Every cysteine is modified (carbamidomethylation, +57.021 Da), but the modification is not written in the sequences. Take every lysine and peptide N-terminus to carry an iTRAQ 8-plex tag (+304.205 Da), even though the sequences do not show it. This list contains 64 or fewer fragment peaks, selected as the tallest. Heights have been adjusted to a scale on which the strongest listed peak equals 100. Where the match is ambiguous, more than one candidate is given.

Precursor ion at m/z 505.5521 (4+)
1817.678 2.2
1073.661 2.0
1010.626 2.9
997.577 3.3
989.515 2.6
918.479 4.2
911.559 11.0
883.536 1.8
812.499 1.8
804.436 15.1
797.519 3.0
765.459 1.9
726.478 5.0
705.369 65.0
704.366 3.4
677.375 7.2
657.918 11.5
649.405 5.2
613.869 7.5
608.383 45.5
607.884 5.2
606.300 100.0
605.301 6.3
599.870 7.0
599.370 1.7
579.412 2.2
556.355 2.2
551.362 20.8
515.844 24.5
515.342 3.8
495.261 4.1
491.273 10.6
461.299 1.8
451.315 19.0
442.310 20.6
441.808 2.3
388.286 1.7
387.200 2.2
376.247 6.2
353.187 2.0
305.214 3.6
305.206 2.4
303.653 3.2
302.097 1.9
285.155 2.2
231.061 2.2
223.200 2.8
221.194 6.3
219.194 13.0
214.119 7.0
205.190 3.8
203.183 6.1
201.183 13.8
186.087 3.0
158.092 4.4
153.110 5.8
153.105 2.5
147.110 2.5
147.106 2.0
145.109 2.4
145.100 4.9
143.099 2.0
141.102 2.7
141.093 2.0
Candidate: ADDVVNAFKK
Estimated confidence: 99%
PTMs: only the fixed ones
Formula: C70[13C]21H151N22[15N]3O25
Theoretical neutral mass: 2018.1929 Da
Error: -6.7 ppm
Bonds covered: 9 of 9
Measured neutral mass: 2018.179 Da
Fragment assignments: 606.300 (b3) | 705.369 (b4) | 608.383 (y5(2+)) | 515.844 (y3(2+)) | 551.362 (y4(2+)) | 442.310 (y2(2+)) | 451.315 (y1) | 804.436 (b5) | 657.918 (y6(2+)) | 491.273 (b2) | 677.375 (a4) | 214.119 (internal-VN) | 599.870 (y5-NH3(2+)) | 376.247 (b1) | 649.405 (y6-NH3(2+)) | 158.092 (internal-NA-CO) | 918.479 (b6) | 305.214 (cleaved tag) | 186.087 (internal-NA) | 989.515 (b7) | 285.155 (internal-VNA) | 231.061 (internal-DD) | 765.459 (internal-NAFK)

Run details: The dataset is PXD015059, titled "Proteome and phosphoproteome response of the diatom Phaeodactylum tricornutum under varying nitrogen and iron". This sample is of Phaeodactylum tricornutum origin. The diatom Phaeodactylum tricornutum was grown under varying iron levels over a diel cycle, or under short-term nitrogen changes with different nitrogen sources. The proteome and phosphoproteome were profiled with iTRAQ labelling to find phosphorylation changes tied to nutrient status. The sample: material: cells; fraction: fraction 1. Acquisition instrument: LTQ Orbitrap Velos.